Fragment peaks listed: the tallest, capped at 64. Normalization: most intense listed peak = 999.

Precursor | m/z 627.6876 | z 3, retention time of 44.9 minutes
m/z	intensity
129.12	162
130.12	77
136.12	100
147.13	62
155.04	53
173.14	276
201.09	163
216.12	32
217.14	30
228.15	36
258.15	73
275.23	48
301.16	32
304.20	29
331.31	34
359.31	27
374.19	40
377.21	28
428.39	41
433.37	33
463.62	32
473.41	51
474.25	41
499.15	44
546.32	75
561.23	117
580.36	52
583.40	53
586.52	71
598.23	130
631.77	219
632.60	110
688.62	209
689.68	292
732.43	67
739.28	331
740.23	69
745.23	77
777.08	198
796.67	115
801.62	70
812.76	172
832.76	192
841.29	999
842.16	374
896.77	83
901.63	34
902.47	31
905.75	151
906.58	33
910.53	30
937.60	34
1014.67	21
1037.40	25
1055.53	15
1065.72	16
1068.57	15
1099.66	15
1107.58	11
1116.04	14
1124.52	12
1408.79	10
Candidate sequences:
* AEGFVDALHRVRQIAAK, 0.99
Mods: none; Chemical formula: C83H137N27O23; Calculated mass: 1880.0381 Da; Share of listed intensity explained: 59%; Bonds covered: 8 of 16; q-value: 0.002; Taxon: Homo sapiens; Neutral mass: 1880.041 Da
What each peak is:
129.12	162	y1-H2O
130.12	77	n/a
136.12	100	n/a
147.13	62	y1
155.04	53	n/a
173.14	276	a2
201.09	163	b2
216.12	32	n/a
217.14	30	n/a
228.15	36	n/a
258.15	73	b3
275.23	48	n/a
301.16	32	n/a
304.20	29	n/a
331.31	34	n/a
359.31	27	n/a
374.19	40	n/a
377.21	28	a4
428.39	41	n/a
433.37	33	n/a
463.62	32	n/a
473.41	51	n/a
474.25	41	n/a
499.15	44	n/a
546.32	75	n/a
561.23	117	y15+++
580.36	52	n/a
583.40	53	n/a
586.52	71	n/a
598.23	130	b11++ or y16-H2O+++
631.77	219	y11++
632.60	110	n/a
688.62	209	n/a
689.68	292	y12++
732.43	67	n/a
739.28	331	y13++
740.23	69	n/a
745.23	77	n/a
777.08	198	n/a
796.67	115	b14++
801.62	70	n/a
812.76	172	y14++
832.76	192	b15++ or y15-NH3++
841.29	999	y15++
842.16	374	n/a
896.77	83	y16-H2O++
901.63	34	n/a
902.47	31	n/a
905.75	151	y16++
906.58	33	n/a
910.53	30	n/a
937.60	34	n/a
1014.67	21	n/a
1037.40	25	n/a
1055.53	15	n/a
1065.72	16	n/a
1068.57	15	n/a
1099.66	15	n/a
1107.58	11	n/a
1116.04	14	n/a
1124.52	12	n/a
1408.79	10	n/a

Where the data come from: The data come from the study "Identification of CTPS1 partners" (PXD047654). The sample under study is from Homo sapiens. Protein cleavage by trypsin. The spectra come from Orbitrap Fusion, and fragmentation was by HCD. Fragments were measured at unit resolution, so match them within 0.5 m/z.